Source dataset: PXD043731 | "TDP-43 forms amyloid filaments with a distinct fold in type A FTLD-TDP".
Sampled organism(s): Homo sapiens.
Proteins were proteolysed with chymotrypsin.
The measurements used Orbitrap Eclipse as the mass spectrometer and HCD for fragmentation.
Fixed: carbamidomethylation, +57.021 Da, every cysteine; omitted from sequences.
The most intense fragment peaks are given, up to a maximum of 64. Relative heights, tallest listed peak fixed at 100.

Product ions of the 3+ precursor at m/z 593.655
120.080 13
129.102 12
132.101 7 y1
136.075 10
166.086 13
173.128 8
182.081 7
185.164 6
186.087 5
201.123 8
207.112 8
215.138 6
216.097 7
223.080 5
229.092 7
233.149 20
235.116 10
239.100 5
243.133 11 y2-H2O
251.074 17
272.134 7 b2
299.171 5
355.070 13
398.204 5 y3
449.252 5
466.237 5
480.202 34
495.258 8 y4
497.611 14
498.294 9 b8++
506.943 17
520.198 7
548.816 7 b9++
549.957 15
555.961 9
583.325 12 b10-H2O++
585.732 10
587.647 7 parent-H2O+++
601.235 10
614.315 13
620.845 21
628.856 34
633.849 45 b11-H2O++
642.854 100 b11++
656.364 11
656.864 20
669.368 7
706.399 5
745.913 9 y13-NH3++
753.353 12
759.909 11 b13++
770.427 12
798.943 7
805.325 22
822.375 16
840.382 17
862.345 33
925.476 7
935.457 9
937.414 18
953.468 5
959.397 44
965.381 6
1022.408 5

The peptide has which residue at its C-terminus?
L/I = leucine or isoleucine.

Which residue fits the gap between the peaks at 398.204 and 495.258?
The gap amounts to 97.054; the matching residue is proline (P) at residue mass 97.053.

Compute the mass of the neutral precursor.
A neutral mass of 1777.943 Da follows from (m/z − 1.00728) × 3.

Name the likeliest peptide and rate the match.
RDNRIQLVTSTPHEL
Assignment confidence: 99%
Competing matches: none found

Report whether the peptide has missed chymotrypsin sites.
The number of missed sites is 1: after L7.